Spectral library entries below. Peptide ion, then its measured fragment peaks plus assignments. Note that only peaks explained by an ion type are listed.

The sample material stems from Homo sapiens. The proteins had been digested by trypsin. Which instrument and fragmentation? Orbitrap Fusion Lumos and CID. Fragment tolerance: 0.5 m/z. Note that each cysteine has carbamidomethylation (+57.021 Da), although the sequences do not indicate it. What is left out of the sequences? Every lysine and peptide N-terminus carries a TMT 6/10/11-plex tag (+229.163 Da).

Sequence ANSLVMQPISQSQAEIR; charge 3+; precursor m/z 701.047
[
288.18 <11> y2;
416.27 <5> y7^2;
417.24 <20> y3;
423.28 <22> b6^2;
488.24 <20> y4;
535.89 <21> b8^2;
555.81 <12> y10-H2O^2;
564.85 <95> y10^2;
592.40 <33> b9^2;
615.47 <26> b4;
616.36 <12> y5;
628.86 <26> y11^2;
635.87 <14> b10^2;
714.42 <92> b5;
715.41 <15> b5+i;
743.44 <24> b12^2;
798.51 <11> b13-H2O^2;
831.42 <14> y7;
843.07 <46> b14^2;
845.56 <26> b6;
900.46 <6> y8-H2O;
907.61 <15> b15^2;
918.45 <44> y8;
964.00 <26> b16^2;
973.57 <100> b7;
974.52 <21> b7+i;
1031.50 <10> y9;
1110.55 <7> y10-H2O;
1128.62 <75> y10;
1129.59 <13> y10+i;
1183.66 <17> b9
]
Confidence: very high

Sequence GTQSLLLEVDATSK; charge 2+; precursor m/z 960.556
[
376.29 <12> y1;
564.37 <12> y3;
575.40 <12> a4;
603.31 <17> b4;
635.47 <75> y4;
688.50 <16> a5;
716.46 <38> b5;
750.43 <33> y5;
829.41 <52> b6;
830.52 <12> b6+i;
849.57 <43> y6;
942.64 <100> b7;
951.60 <66> precursor-H2O^2;
978.52 <25> y7;
1071.67 <51> b8;
1091.65 <30> y8;
1170.78 <34> b9;
1204.72 <26> y9;
1285.67 <81> b10;
1317.78 <18> y10;
1404.75 <13> y11
]
Confidence: very high